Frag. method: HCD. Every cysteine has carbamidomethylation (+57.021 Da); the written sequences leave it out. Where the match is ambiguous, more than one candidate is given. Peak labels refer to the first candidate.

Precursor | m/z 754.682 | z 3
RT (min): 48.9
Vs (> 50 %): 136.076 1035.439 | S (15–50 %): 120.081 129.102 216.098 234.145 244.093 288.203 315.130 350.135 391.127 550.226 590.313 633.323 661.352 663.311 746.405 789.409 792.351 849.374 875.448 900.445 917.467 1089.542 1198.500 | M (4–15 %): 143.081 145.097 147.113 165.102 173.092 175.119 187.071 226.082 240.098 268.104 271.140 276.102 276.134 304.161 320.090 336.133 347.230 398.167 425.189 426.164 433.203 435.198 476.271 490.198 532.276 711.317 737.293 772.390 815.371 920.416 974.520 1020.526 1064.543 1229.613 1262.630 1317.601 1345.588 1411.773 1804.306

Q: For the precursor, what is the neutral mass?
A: The value is 2261.024 Da, the product of (m/z − 1.00728) and 3.

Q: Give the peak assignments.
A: y1 +K 147.113; y2 +S 234.145; y3 +L 347.230; y4 +E 476.271; y5 +N 590.313; y6 +A 661.352; y7 +Q 789.409; y8 +Q 917.467; y9 +F 1064.543; b3 +RYD 435.198; b4 +D 550.226; b5 +I 663.311; b6 +E 792.351; b7 +G 849.374; b7++ 425.189; b8 +A 920.416; b9 +N[Deamidated] 1035.439; b10 +Y 1198.500; y1-H2O 129.102; y7-NH3 772.390; y8-NH3 900.445; int. EG 187.071; int. NE-CO 216.098; int. NE-H2O 226.082; int. NE 244.093; int. FQ 276.134; int. ANE 315.130; int. AN[Deamidated]Y 350.135; int. N[Deamidated]YF 426.164; imm F 120.081; imm Y 136.076

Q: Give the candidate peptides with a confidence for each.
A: RYDDIEGAN[Deamidated]YFQQANELSK (99%)

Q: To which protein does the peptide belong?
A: NADH-ubiquinone oxidoreductase 75 kDa subunit, mitochondrial (NDUFS1, P28331), residues 655 to 673.